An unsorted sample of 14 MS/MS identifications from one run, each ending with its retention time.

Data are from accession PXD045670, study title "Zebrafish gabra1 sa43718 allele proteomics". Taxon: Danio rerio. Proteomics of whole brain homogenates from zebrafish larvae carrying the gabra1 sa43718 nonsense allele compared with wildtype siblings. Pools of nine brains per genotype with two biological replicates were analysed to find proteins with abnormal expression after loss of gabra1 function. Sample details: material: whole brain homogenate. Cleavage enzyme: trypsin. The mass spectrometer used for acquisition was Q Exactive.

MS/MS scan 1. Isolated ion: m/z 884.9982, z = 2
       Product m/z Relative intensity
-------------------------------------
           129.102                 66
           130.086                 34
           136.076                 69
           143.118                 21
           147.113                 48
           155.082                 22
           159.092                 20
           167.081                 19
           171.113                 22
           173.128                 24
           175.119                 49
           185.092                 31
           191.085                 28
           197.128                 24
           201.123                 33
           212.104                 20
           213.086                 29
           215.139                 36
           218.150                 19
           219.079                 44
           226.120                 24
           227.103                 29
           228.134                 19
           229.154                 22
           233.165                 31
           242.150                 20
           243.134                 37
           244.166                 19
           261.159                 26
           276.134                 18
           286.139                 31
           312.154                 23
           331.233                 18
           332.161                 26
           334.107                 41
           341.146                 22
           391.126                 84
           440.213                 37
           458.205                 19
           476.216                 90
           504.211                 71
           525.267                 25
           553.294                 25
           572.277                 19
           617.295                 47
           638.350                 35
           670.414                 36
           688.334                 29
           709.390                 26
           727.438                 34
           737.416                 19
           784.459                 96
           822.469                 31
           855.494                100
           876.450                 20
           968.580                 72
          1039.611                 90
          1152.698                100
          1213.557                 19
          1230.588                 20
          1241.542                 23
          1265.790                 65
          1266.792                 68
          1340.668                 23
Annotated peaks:
y1-H2O	129.10
y1-NH3	130.09
GI-CO internal	143.12
y1	147.11
b2-CH4SO	155.08
GI internal	171.11
a2	191.09
y2-NH3	201.12
GGP internal	212.10
EL-CO internal	215.14
y2	218.15
b2	219.08
PE internal	227.10
IAG internal	242.15
EL internal	243.13
DGI internal	286.14
y3	331.23
b3	334.11
GGPE internal	341.15
b4	391.13
b5-CH4SO	440.21
a5	476.22
b5	504.21
b6-CH4SO	553.29
b6	617.30
y6	670.41
y7	727.44
b8-CH4SO	737.42
y8	784.46
y9	855.49
y10	968.58
y11	1039.61
y12	1152.70
y13	1265.79
y13 M+1	1266.79
Proposed sequence: M[Oxidation]ADGIILAIAGGPELLAK
P(correct): 99%
RT: 175.2 min

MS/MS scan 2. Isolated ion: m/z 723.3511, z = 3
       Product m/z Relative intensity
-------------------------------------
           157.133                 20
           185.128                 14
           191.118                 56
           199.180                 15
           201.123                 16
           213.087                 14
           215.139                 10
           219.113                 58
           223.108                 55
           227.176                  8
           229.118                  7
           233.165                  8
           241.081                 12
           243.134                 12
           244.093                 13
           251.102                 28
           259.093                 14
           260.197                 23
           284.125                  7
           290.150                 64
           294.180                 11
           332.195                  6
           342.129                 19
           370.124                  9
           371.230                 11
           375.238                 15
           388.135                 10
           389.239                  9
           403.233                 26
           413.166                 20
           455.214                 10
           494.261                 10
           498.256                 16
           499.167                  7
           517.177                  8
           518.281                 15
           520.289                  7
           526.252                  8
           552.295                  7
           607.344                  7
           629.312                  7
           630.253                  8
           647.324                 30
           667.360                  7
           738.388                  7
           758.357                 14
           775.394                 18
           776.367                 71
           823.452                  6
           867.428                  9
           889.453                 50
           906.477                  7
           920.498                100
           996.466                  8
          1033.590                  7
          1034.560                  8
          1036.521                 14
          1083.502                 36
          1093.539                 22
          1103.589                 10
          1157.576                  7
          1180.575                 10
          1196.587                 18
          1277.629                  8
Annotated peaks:
AI-CO internal	157.13
AI internal	185.13
a2	191.12
II-CO internal	199.18
ID-CO internal	201.12
IE-CO internal	215.14
b2	219.11
II internal	227.18
ID internal	229.12
EE-H2O internal	241.08
IE internal	243.13
DQ internal	244.09
EE internal	259.09
y2	260.20
b3	290.15
FAI internal	332.20
EEE-H2O internal	370.12
y3-H2O	371.23
a4	375.24
EEE internal	388.14
y3	389.24
b4	403.23
EEEE internal	517.18
y4	518.28
y5-H2O	629.31
y5	647.32
y6-H2O	758.36
y6	776.37
y7	889.45
y8	1036.52
y9	1093.54
y10	1180.58
Proposed sequence: AFAIIDQDNSGFIEEEELK
P(correct): 99%
RT: 171.3 min

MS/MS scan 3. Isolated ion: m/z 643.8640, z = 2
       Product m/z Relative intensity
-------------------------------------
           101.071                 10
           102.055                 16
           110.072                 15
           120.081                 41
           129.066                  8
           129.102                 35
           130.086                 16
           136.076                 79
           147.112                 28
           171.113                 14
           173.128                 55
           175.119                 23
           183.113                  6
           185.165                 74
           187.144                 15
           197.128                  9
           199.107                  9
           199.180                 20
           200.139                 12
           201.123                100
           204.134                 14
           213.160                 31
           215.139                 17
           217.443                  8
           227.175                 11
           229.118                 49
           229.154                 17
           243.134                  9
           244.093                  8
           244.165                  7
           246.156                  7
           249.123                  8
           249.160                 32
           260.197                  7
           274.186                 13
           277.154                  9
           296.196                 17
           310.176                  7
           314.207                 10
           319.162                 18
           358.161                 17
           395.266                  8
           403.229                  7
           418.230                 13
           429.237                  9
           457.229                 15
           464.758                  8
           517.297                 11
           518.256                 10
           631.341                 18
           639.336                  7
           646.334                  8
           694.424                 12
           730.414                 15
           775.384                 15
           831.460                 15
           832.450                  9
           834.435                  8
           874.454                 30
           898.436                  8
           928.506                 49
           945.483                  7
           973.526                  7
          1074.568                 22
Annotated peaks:
imm. E	102.06
y1-H2O	129.10
y1-NH3	130.09
y1	147.11
a2	185.17
y2	204.13
b2	213.16
b3-H2O	296.20
b3	314.21
y3	319.16
VEE internal	358.16
b4-H2O	395.27
y4	418.23
TVVE internal	429.24
VVEE internal	457.23
y5	517.30
y6	646.33
y7	775.38
y8	874.45
y9	973.53
y10	1074.57
Proposed sequence: VITVVEEVVDGK
P(correct): 99%
RT: 158.1 min

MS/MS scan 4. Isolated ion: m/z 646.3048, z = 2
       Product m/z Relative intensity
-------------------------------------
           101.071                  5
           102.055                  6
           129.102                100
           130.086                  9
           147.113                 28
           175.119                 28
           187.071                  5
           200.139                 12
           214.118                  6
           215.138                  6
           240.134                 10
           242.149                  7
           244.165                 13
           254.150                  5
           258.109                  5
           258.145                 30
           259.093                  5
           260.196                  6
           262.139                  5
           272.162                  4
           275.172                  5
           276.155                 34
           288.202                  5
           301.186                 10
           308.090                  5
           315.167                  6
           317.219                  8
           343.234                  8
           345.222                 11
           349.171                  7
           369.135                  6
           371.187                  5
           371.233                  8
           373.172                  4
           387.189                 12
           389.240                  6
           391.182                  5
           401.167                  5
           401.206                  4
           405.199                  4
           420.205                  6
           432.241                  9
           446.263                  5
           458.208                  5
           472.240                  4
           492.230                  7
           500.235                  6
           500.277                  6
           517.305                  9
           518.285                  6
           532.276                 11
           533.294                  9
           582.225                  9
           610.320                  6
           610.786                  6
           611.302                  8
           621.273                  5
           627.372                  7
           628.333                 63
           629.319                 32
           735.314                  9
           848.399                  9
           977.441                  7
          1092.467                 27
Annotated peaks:
imm. E	102.06
y1-H2O	129.10
y1-NH3	130.09
y1	147.11
b2	200.14
y2-H2O	258.15
y2	276.16
b3	315.17
y3-H2O	373.17
y3	391.18
y4	492.23
y10 2+	610.79
y5	621.27
y6	735.31
y7	848.40
y8	977.44
y9	1092.47
Proposed sequence: AKDELNETDEK
P(correct): 99%
RT: 57.6 min

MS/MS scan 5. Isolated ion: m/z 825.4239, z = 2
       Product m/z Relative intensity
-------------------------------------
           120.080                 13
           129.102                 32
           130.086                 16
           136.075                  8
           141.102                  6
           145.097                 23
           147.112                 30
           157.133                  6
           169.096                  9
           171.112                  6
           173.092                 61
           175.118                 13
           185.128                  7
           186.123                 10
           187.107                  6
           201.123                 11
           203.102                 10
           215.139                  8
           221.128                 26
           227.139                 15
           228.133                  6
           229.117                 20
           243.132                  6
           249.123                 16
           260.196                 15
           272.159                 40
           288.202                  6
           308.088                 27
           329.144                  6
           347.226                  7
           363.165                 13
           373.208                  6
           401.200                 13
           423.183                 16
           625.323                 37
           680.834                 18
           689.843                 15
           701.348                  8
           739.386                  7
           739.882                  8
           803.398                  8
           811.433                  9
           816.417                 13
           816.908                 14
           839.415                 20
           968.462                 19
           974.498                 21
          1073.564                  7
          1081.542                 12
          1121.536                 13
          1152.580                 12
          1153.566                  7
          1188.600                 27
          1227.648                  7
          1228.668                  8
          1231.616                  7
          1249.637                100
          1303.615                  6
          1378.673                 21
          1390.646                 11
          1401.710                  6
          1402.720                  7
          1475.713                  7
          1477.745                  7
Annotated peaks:
imm. F	120.08
y1-H2O	129.10
y1-NH3	130.09
imm. Y	136.08
y1	147.11
a2	221.13
b2	249.12
NVD internal	329.14
b3	363.17
y11 2+	701.35
y6	811.43
precursor-H2O 2+	816.42
precursor-NH3 2+	816.91
y7	974.50
y8	1073.56
y9	1188.60
y11	1401.71
y11 M+1	1402.72
Proposed sequence: TFNVDVYEEIHRK
P(correct): 90%
RT: 136.2 min

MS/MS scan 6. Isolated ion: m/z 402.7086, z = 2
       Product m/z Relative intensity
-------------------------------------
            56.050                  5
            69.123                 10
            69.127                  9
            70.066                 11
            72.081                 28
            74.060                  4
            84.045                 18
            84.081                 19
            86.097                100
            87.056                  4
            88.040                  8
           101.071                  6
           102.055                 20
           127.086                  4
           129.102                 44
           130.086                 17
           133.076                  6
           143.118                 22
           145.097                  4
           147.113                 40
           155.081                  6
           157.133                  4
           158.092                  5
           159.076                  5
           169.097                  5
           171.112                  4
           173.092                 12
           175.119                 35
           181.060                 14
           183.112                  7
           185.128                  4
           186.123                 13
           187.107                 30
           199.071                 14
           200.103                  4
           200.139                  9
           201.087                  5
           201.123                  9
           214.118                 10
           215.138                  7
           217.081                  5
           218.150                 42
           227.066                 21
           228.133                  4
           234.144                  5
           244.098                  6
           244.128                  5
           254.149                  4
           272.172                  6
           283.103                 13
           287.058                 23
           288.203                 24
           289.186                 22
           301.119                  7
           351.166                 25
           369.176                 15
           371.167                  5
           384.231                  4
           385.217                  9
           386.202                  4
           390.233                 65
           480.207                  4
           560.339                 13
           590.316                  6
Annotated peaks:
imm. T	74.06
imm. E-H2O	84.05
imm. K-NH3	84.08
imm. L/I	86.10
imm. D	88.04
a1	102.06
y1-H2O	129.10
y1-NH3	130.09
GI-CO internal	143.12
TA-CO internal	145.10
y1	147.11
TA-H2O internal	155.08
GI internal	171.11
TA internal	173.09
y4-NH3 2+	187.11
y2-H2O	200.14
y2-NH3	201.12
IT internal	215.14
a2	217.08
y2	218.15
b2-H2O	227.07
TAA internal	244.13
y3	289.19
y4	390.23
y6	560.34
Proposed sequence: EDGITAAK
P(correct): 99%
RT: 64.8 min

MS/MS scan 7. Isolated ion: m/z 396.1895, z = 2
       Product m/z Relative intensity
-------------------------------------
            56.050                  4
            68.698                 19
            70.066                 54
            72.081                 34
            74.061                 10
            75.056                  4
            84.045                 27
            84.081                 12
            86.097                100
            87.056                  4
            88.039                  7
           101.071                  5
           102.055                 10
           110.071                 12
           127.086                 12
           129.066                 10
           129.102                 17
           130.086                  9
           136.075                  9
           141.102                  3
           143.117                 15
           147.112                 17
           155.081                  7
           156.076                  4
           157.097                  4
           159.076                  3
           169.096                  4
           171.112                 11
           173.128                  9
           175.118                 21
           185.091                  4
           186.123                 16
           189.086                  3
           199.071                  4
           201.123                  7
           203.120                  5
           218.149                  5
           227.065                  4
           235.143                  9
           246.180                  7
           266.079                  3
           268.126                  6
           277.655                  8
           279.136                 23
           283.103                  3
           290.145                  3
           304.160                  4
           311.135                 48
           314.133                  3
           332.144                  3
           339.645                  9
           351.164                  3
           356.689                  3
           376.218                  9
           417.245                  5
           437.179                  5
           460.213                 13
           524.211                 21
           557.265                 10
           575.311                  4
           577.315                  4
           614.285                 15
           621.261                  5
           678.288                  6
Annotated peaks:
imm. P	70.07
imm. L/I	86.10
imm. D	88.04
GP-CO internal	127.09
a2	143.12
GP internal	155.08
PS-CO internal	157.10
b2	171.11
y1	175.12
PS internal	185.09
y5-CH4SO 2+	279.14
y2	290.15
y5 2+	311.14
y6 2+	339.65
y3	437.18
y4-CH4SO	460.21
y4	524.21
y5-CH4SO	557.27
y6-CH4SO	614.29
y5	621.26
y6	678.29
Proposed sequence: LGPSM[Oxidation]DR
P(correct): 99%
RT: 60.6 min

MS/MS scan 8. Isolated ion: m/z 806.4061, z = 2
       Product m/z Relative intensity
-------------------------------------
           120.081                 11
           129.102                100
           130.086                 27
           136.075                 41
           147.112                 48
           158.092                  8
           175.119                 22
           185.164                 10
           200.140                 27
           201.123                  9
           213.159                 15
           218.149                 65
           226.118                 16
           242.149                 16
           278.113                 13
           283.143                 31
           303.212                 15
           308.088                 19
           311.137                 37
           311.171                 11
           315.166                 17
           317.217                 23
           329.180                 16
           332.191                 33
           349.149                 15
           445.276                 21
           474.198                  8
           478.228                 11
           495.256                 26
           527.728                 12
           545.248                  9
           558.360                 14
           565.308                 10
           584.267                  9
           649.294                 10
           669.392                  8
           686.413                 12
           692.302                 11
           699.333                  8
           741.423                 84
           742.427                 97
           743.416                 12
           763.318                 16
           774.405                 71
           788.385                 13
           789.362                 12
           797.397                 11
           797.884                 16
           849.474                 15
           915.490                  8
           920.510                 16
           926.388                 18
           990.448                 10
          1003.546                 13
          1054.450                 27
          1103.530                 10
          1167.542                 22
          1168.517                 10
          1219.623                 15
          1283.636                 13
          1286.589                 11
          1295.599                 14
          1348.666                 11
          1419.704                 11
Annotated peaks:
y1-H2O	129.10
y1-NH3	130.09
imm. Y	136.08
y1	147.11
b2	200.14
y2-NH3	201.12
y2	218.15
b3-H2O	311.17
y3	317.22
b3	329.18
y4	445.28
b9 2+	527.73
b5	545.25
y5	558.36
b10 2+	584.27
y6-NH3	669.39
y6	686.41
b6	692.30
b7-CH4SO	699.33
b7	763.32
precursor-CH4SO 2+	774.41
precursor-H2O 2+	797.40
precursor-NH3 2+	797.88
y7	849.47
y8	920.51
b8	926.39
b9-CH4SO	990.45
b9	1054.45
b10-CH4SO	1103.53
b10	1167.54
y11-CH4SO	1219.62
y11	1283.64
b11	1295.60
y12-CH4SO	1348.67
y13-CH4SO	1419.70
Proposed sequence: KAESEM[Oxidation]AYQLQVAK
P(correct): 99%
RT: 104.1 min

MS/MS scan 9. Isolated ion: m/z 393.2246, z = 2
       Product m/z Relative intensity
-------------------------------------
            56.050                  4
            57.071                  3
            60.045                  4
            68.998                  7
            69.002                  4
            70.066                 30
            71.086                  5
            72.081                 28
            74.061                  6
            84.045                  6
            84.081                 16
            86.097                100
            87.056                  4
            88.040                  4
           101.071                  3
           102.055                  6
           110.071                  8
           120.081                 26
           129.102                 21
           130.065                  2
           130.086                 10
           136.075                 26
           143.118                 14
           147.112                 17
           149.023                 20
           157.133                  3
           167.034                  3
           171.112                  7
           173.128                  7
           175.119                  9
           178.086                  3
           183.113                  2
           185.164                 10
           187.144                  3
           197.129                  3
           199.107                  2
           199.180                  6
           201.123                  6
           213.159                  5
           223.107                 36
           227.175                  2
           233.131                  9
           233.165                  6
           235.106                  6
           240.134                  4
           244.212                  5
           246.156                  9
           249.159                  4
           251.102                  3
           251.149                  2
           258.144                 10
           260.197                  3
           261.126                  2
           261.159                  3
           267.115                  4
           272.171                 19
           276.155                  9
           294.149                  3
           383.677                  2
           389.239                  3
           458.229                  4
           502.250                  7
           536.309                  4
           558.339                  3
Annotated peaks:
imm. P	70.07
imm. E-H2O	84.05
imm. K-NH3	84.08
imm. L/I	86.10
imm. E	102.06
y1-H2O	129.10
y1-NH3	130.09
a2	143.12
y1	147.11
b2	171.11
y2-H2O	258.14
y2	276.16
y4	502.25
Proposed sequence: GLLPEEK
P(correct): 98%
RT: 111.7 min

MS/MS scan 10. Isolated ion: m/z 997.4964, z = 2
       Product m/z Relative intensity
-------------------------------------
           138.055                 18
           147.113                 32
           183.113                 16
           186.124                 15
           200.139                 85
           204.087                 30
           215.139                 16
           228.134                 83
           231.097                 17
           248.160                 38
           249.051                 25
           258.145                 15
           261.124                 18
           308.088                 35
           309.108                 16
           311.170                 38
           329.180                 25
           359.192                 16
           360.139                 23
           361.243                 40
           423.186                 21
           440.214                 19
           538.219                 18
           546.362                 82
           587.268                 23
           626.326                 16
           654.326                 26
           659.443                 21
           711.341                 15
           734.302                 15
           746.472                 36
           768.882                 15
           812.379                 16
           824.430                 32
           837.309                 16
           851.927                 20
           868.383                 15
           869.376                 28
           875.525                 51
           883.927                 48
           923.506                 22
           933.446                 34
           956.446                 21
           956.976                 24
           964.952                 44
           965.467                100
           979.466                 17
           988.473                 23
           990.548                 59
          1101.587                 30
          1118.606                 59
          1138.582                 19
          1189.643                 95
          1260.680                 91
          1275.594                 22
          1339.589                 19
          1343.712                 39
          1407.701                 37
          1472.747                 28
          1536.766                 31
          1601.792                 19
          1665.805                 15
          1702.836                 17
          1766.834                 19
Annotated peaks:
y1	147.11
GK internal	186.12
a2	200.14
LT internal	215.14
b2	228.13
TE internal	231.10
y2	248.16
SIG internal	258.15
b3-H2O	311.17
b3	329.18
TEE internal	360.14
y3	361.24
b4-H2O	440.21
y5	546.36
b5	587.27
y6	659.44
b6	734.30
y7	746.47
y14 2+	768.88
b8-CH4SO	812.38
y16-CH4SO 2+	851.93
y8	875.53
y16 2+	883.93
y9	990.55
y10-NH3	1101.59
y10	1118.61
y11	1189.64
y12	1260.68
y13-CH4SO	1343.71
y13	1407.70
y14	1536.77
y15-CH4SO	1601.79
y15	1665.81
y16	1766.83
Proposed sequence: NLTEEM[Oxidation]AAQDESIGKLTK
P(correct): 99%
RT: 130.9 min

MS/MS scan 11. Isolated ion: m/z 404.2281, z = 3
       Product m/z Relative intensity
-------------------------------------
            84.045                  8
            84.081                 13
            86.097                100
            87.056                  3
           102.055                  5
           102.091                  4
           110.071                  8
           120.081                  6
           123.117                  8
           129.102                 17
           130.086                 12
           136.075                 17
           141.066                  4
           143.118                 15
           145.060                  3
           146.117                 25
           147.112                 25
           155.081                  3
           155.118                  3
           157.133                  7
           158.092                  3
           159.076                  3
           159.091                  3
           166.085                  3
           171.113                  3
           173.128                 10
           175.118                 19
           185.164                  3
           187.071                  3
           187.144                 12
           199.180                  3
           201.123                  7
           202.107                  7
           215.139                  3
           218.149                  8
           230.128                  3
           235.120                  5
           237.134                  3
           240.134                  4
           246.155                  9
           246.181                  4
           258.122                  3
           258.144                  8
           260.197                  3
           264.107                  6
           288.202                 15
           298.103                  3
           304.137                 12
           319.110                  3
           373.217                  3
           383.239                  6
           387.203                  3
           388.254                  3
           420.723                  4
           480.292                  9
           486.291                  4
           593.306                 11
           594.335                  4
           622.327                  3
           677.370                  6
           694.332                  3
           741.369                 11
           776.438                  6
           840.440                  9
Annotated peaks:
imm. K-NH3	84.08
imm. L/I	86.10
imm. N	87.06
imm. H	110.07
y1-H2O	129.10
y1-NH3	130.09
GI-CO internal	143.12
SG internal	145.06
y1	147.11
GI internal	171.11
a2	173.13
b2	201.12
PH internal	235.12
HV internal	237.13
b3-H2O	240.13
y2	246.18
b3	258.14
y3	383.24
y7 2+	420.72
y4	480.29
y5	594.34
y6-CH4SO	677.37
y6	741.37
y7-CH4SO	776.44
y7	840.44
Proposed sequence: LSGIVM[Oxidation]NPHVK
P(correct): 90%
RT: 97.5 min

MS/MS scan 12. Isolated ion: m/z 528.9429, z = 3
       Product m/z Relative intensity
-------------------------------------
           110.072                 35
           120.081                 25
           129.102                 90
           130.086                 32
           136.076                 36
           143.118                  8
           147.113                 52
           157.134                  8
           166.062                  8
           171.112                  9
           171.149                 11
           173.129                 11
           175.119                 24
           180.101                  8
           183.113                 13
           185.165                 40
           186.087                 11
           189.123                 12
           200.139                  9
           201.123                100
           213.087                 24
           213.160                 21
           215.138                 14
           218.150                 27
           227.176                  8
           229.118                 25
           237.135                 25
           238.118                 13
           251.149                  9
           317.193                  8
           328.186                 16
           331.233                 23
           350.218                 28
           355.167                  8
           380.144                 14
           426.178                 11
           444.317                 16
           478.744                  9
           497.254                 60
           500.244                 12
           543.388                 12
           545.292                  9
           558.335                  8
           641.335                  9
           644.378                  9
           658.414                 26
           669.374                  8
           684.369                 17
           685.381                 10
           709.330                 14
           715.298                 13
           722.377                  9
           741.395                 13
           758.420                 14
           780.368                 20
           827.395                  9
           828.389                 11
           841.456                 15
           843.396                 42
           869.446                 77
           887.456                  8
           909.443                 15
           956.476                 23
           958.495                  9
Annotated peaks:
imm. H	110.07
y1-H2O	129.10
y1-NH3	130.09
y1	147.11
y2-H2O	200.14
y2-NH3	201.12
y2	218.15
b2	237.14
DVI internal	328.19
y3	331.23
b3	350.22
b6 2+	355.17
y4	444.32
b4	497.25
y5	543.39
y6	658.41
b6	709.33
b7	780.37
Proposed sequence: VHIM[Oxidation]PDAM[Oxidation]DVILAK
P(correct): 99%
RT: 138.1 min

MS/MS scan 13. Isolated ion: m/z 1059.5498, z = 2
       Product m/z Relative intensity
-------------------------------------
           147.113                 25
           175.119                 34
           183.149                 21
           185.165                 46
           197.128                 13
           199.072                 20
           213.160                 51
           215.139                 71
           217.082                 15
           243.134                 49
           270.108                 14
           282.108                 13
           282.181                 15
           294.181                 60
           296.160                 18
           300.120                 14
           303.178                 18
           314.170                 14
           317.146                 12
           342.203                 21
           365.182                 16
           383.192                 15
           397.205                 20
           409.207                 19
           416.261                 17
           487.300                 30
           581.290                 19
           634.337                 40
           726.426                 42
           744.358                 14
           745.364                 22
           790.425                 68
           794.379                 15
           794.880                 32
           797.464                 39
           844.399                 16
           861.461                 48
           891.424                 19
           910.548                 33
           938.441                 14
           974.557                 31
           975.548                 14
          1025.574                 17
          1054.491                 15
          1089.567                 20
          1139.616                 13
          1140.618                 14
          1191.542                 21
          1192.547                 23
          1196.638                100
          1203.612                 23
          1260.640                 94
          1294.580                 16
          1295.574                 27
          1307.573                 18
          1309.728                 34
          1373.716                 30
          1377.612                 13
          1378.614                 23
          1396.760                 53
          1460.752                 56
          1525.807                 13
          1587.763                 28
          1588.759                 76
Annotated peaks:
y1	175.12
a2	185.17
b2	213.16
y2	303.18
STQ internal	317.15
b3	342.20
y3	416.26
y4	487.30
y5	634.34
y7-CH4SO	726.43
b7	745.36
y7	790.43
y8-CH4SO	797.46
y8	861.46
y9-CH4SO	910.55
y9	974.56
y10-CH4SO	1025.57
y10	1089.57
y11-CH4SO	1139.62
y11-CH4SO M+1	1140.62
y12-CH4SO	1196.64
y11	1203.61
y12	1260.64
y13-CH4SO	1309.73
y13	1373.72
y14-CH4SO	1396.76
y14	1460.75
Proposed sequence: VIESTQSLGNDLAGVM[Oxidation]ALQR
P(correct): 99%
Probably co-isolated: EIASEPIADHYFYTADFK [z=2] - y1 147.11, b2 243.13, y2 294.18, b3 314.17, y3 409.21, y5 581.29, y6 744.36, y7 891.42, y8 1054.49, y9 1191.54, y11 1377.61
RT: 163.2 min

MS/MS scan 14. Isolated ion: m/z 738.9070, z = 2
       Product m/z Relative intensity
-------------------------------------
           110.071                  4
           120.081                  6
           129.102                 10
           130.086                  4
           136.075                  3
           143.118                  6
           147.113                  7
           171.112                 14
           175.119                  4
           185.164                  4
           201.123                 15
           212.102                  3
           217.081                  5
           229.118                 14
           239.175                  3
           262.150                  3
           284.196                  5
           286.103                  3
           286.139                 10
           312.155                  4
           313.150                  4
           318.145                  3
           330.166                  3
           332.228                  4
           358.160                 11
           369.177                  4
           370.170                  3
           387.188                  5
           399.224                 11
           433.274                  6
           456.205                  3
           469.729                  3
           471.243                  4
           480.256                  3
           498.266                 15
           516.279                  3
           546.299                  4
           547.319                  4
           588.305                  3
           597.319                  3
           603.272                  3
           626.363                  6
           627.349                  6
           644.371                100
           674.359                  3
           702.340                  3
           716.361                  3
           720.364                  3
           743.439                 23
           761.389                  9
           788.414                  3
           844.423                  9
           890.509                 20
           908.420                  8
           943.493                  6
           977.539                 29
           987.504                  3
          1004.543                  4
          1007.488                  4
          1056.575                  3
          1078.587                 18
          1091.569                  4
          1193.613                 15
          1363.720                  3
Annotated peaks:
imm. F	120.08
y1-H2O	129.10
y1-NH3	130.09
a2	143.12
y1	147.11
b2	171.11
PN internal	212.10
DT internal	217.08
b3	284.20
GLD internal	286.14
LDT-H2O internal	312.16
PNT internal	313.15
LDT internal	330.17
y3	332.23
PNTG internal	370.17
GLDT internal	387.19
b4	399.22
y4	433.27
PNTGK internal	498.27
y5	547.32
y11-H2O 2+	588.31
y6-H2O	626.36
y6-NH3	627.35
y6	644.37
b7-H2O	716.36
y7	743.44
y8	890.51
y9	977.54
y10	1078.59
y11	1193.61
y13	1363.72
Proposed sequence: LGLDTSFVPNTGKK
P(correct): 90%
Next best: VALDTSFVPNTGKK [5%]
Different peptides fit this precursor.
Probably co-isolated: DIELVM[Oxidation]SQANVSR [z=2] - y1 175.12, b2 229.12, y2 262.15, b3 358.16, b4 471.24, y5 546.30, y6 674.36, y7 761.39, y8 908.42, y9 1007.49
RT: 140.8 min